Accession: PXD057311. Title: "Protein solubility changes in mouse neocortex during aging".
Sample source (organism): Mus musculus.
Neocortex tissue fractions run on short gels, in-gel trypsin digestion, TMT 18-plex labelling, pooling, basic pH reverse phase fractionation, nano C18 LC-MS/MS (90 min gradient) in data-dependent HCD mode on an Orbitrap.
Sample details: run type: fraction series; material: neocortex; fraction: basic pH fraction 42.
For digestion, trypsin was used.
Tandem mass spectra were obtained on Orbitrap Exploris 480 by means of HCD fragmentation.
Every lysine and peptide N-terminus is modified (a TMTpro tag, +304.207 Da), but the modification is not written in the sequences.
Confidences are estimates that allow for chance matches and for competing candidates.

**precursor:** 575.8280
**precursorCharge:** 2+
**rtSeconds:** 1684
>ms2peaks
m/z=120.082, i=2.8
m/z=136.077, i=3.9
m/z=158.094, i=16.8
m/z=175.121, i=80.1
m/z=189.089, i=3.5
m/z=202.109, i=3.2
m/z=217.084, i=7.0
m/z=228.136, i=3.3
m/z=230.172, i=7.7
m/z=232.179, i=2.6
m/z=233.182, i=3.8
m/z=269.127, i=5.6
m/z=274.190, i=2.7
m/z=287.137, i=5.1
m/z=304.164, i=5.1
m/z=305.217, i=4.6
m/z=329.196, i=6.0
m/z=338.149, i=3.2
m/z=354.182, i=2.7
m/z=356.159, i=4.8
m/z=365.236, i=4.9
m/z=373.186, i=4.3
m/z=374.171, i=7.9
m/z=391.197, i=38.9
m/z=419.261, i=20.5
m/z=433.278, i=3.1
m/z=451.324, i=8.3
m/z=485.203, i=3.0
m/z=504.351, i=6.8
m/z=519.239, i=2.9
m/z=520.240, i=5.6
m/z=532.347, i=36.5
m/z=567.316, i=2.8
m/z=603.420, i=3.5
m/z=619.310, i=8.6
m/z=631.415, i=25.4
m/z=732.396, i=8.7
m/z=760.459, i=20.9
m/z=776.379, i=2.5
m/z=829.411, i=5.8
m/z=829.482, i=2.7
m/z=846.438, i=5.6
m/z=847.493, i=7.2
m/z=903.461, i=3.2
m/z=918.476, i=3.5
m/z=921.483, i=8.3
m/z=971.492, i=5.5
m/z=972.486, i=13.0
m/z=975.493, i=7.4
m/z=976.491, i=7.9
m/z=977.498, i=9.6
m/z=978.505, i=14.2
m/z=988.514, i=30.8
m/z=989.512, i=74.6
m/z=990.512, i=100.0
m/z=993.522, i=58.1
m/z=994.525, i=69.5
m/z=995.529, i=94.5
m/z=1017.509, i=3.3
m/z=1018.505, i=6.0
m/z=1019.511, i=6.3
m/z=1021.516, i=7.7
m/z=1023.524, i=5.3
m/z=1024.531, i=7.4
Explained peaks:
175.121,y1
304.164,y2
391.197,y3
520.240,y4
619.310,y5
732.396,y6
419.261,b1
532.347,b2
631.415,b3
760.459,b4
847.493,b5
158.094,y1-NH3
287.137,y2-NH3
373.186,y3-H2O
374.171,y3-NH3
829.482,b5-H2O
504.351,a2
603.420,a3
567.316,precursor-NH3 2+
305.217,tag ion
Interpretation: NLVESER, probability 99%
Modifications: only the fixed ones
Precursor error: +8.7 ppm
Cleavages seen: 6 of 6
Protein: Teneurin-3 (Tenm3, Q9WTS6)
Protein positions: 461-467
Species: Mus musculus
Observed mass: 1149.641 Da
Residues whose order the peaks leave open: none